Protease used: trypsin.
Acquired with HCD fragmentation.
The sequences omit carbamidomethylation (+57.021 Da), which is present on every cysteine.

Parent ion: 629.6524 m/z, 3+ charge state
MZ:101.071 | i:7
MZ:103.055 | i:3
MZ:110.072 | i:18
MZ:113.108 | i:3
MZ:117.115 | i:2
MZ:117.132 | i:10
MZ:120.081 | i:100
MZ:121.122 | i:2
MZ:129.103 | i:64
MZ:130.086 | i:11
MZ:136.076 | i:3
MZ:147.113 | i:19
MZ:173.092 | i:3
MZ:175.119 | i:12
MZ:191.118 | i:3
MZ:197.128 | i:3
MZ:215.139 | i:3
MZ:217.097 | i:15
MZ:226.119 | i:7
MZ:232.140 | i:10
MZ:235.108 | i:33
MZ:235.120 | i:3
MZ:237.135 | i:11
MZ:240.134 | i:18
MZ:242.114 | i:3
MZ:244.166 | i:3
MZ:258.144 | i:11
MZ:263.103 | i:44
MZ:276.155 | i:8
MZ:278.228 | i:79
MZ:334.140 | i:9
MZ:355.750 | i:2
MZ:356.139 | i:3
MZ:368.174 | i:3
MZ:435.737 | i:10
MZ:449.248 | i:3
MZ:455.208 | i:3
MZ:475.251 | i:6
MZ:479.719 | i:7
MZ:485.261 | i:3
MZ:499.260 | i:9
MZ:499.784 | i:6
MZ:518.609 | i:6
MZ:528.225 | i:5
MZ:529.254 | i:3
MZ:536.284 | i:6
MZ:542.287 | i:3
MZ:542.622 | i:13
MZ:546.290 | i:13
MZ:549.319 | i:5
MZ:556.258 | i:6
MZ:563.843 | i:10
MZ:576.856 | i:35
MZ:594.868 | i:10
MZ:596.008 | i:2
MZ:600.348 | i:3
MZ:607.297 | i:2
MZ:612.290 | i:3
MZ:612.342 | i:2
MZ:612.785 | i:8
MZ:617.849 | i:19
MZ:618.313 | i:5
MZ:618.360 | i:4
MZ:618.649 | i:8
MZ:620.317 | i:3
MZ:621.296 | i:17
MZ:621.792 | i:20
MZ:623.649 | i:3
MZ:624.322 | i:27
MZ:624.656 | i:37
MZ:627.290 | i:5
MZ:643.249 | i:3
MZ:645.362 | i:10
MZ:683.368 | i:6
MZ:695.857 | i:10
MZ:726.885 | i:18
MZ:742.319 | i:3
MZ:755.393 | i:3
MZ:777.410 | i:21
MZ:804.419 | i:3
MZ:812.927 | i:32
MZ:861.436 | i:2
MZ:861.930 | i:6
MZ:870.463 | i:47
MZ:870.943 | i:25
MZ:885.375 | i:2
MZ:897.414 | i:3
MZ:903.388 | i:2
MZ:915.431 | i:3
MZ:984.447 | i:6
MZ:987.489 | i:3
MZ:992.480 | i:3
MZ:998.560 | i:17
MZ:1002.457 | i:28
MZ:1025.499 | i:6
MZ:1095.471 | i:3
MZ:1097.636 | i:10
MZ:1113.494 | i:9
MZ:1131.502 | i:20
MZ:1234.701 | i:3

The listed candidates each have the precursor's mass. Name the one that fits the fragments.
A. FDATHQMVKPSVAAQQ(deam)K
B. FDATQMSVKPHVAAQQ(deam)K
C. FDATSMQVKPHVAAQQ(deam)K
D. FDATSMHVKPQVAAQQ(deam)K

D; FDATSMHVKPQVAAQQ(deam)K. A count of matched b and y ions gives 11 for A, 11 for B, 14 for C and 19 for D.

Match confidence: 95%
Peak assignments: 120.081 = imm. F, 129.103 = y(1)-H2O, 870.463 = y(8), 263.103 = b(2), 235.108 = a(2), 812.927 = y(15)++, 777.410 = y(14)++, 147.113 = y(1), 617.849 = y(11)++, 110.072 = imm. H, 726.885 = y(13)++, 998.560 = y(9), 546.290 = y(5), 130.086 = y(1)-NH3, 237.135 = internal HV, 258.144 = y(2)-H2O, 645.362 = y(6), 1097.636 = y(10), 435.737 = y(8)++, 334.140 = b(3), 276.155 = y(2), 226.119 = internal PQ, 101.071 = imm. Q, 475.251 = y(4), 518.609 = y(14)+++, 683.368 = y(12)++, 499.784 = y(9)++, 549.319 = y(10)++, 173.092 = internal AT, 356.139 = internal SMH, 542.287 = y(15)+++, 804.419 = y(15)-NH3++, 623.649 = prec-H2O+++, 455.208 = internal SMHV, 1234.701 = y(11), 368.174 = internal MHV, 861.436 = y(16)-H2O++